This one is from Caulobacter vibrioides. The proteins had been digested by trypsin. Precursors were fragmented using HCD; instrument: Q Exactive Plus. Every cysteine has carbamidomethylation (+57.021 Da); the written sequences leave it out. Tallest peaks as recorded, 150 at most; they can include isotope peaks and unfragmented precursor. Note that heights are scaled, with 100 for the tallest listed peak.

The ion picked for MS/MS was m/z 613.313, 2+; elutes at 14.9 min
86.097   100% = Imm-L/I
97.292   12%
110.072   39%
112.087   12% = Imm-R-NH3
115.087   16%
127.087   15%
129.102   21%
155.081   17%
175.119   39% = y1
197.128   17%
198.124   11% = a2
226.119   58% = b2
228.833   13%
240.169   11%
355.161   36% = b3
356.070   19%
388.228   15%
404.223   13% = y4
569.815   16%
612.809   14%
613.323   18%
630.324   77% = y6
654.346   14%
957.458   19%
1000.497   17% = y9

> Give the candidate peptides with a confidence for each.
PQELQPESAAR
Confidence: 0.99

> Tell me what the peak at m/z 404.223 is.
The identity of the m/z 404.223 peak is y4: the last 4 residues (SAAR), charge 1+.